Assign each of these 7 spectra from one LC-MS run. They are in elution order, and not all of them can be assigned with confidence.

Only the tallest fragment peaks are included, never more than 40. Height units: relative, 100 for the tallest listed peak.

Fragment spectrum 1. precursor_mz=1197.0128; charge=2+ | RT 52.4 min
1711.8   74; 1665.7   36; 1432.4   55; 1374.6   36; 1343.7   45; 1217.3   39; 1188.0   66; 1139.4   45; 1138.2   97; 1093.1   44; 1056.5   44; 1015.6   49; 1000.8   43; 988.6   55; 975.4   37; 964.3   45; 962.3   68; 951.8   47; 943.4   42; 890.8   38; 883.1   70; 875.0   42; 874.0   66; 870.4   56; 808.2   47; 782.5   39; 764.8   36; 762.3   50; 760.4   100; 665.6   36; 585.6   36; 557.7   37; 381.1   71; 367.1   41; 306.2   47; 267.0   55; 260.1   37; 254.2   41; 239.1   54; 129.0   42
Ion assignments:
760.4 y7+
267.0 b2+
239.1 a2+
129.0 y1-H2O+
1217.3 y11+
Top candidate: HEWQTNTYDDINDPCNLADK via the M+1 peak
Reliability: low, 60%

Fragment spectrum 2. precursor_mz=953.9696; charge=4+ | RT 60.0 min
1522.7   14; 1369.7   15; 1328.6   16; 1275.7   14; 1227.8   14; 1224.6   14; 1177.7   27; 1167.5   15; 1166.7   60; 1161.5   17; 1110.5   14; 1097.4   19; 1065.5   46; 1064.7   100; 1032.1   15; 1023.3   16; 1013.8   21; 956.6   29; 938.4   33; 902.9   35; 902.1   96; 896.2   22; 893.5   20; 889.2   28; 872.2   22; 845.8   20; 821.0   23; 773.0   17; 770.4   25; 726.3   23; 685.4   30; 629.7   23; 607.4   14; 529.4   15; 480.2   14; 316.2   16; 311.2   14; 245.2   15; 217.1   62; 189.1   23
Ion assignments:
1064.7 y20++
902.1 y17++
217.1 b2+
1166.7 y33+++
189.1 a2+
726.3 y6+
896.2 y8+
316.2 b3+
1328.6 y25++
Top candidate: SEVPNVEHPPALTANQPEVPAIGHSDTQVASYTEAR via the M+1 peak
Reliability: low, 55%

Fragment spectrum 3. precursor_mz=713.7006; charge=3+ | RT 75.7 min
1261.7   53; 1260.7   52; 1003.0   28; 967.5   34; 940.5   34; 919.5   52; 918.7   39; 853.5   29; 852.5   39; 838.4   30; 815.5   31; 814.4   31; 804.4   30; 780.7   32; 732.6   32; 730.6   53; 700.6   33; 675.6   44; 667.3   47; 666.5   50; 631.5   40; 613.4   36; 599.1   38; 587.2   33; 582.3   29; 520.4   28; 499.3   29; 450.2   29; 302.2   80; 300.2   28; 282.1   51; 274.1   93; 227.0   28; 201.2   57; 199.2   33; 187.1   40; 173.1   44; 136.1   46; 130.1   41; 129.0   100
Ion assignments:
274.1 a2+
302.2 b2+
730.6 y13++
919.5 y16++
1260.7 y11+
666.5 y12++
136.1 Y immonium
613.4 y16+++
587.2 y5+
700.6 y6+
814.4 y7+
582.3 y10++
300.2 y3-NH3+
520.4 y14+++
1003.0 y17-H2O++
Top candidate: DWYDVKAPAMFNIRNLGK via the M+1 peak
Reliability: high, 95%
Mods: none
Calculated mass: 2137.0779 Da
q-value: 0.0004
Residues whose order the peaks leave open: D1-W2, Y3-D4, A9-F11, R14-K18

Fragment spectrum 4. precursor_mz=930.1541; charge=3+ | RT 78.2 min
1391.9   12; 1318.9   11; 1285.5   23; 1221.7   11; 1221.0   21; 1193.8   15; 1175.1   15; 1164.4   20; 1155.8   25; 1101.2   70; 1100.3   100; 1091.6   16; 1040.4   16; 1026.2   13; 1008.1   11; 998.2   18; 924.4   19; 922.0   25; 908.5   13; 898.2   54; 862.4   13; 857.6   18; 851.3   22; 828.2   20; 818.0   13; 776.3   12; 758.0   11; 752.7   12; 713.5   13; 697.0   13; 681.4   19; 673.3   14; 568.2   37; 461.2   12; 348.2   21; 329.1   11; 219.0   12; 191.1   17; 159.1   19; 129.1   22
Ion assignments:
1100.3 y19++
568.2 y5+
1285.5 y22++ or y11-H2O+
348.2 b3+
1221.0 y21++
1164.4 y20++
681.4 y6+
191.1 a2+
908.5 y8+
752.7 y13++
219.0 b2+
461.2 b4+
1008.1 y17++
Top candidate: SMELQPSILREISEEHNLLPQPAR via the M+1 peak
Reliability: high, 90%
Mods: none
Calculated mass: 2786.4385 Da
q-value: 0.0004
Residues whose order the peaks leave open: S1-M2, P6-S7, I8-E11, I12-H16, N17-L18, P20-R24

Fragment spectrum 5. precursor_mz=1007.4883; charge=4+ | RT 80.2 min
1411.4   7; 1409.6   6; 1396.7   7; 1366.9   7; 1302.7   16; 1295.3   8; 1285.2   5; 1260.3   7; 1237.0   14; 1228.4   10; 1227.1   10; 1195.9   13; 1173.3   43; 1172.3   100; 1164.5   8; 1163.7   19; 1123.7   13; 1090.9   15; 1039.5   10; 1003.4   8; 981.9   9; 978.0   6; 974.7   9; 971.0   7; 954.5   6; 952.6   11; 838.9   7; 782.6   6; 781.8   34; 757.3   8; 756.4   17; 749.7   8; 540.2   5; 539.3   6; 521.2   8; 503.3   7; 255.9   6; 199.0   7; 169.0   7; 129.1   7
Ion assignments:
1172.3 y20++
781.8 y20+++
756.4 b8+
1090.9 y29+++
1237.0 y21++
1123.7 y19++
952.6 b10+
1039.5 b11+
981.9 y16++
757.3 b8+ 13C
749.7 y19+++
1366.9 y23++
129.1 y1-H2O+
169.0 a2+
539.3 b6-NH3+
Top candidate: PVGQSSAEPVSPASEMEPPADDLITESMIREEEKLEK via the M+1 peak
Reliability: high, 90%
Mods: none
Calculated mass: 4024.9133 Da
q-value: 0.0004
Residues whose order the peaks leave open: P1-E8, P9-V10, P12-S14, E15-M16, P19-D21, D22-K37

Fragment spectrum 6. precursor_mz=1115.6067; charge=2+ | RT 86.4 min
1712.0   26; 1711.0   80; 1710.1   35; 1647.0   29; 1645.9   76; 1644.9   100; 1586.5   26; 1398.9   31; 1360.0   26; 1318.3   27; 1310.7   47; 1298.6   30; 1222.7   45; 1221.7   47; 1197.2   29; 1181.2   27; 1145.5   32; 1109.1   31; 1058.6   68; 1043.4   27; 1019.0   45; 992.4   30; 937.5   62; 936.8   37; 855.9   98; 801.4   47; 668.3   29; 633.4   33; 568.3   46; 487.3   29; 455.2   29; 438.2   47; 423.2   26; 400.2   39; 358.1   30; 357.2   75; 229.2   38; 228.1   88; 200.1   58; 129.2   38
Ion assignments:
855.9 y16++
228.1 b2+
357.2 b3+
1058.6 y19++
200.1 a2+
400.2 y4+
129.2 y1-H2O+
1710.1 y16+
1398.9 y13+
992.4 b18++ or y18-H2O++
487.3 y5+
Top candidate: NIEYPVDLEISKDLLSPGVK via the M+1 peak
Reliability: high, 90%
Lower-ranked matches: SNLGTIPVQVYGAEPAPIYIK (very low, 5%)
More than one sequence is compatible with the scan.
Mods: none
Calculated mass: 2228.1940 Da
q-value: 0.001
Residues whose order the peaks leave open: P5-D7, L8-L15, P17-K20

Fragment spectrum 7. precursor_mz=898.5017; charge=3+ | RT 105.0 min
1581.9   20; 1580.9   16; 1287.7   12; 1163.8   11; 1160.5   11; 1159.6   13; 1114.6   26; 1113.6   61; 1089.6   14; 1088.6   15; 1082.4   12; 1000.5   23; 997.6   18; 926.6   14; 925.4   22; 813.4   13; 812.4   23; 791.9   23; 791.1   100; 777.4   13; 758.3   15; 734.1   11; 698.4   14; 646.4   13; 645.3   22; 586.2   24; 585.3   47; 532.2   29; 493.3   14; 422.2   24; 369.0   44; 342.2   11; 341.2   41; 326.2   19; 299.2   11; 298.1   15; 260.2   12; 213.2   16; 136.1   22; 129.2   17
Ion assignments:
791.1 y14++
1113.6 b11+
585.3 y5+
369.0 b4+
341.2 a4+
532.2 b5+
1114.6 b11+ 13C
586.2 y5+ 13C
1000.5 b10+
812.4 y7+
925.4 y8+ or b9-H2O+
645.3 b6+
136.1 Y immonium
1580.9 y14+
1088.6 y9+
298.1 b3+
758.3 b7+
698.4 y6+
1159.6 y10+
813.4 y7+ 13C
1287.7 y11+
260.2 y2+
1160.5 y10+ 13C
Top candidate: AD[-18.0106]EAYLIGKGLPPVQAYLNIPDIIK
Reliability: low, 55%
Lower-ranked matches: ADE[-18.0106]AYLIGKGLPPVQAYLNIPDIIK (very low, 35%)
Localization is not certain.

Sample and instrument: The specimen is from Xenopus laevis. Sample details: material: egg extract; extract: biotinylated H3.3 N-terminal tail peptide pull-down, streptavidin beads. Cleaved with trypsin. Fragmentation was carried out by HCD, with Orbitrap Fusion as the instrument. MS2 resolution: low (0.5 m/z tolerance).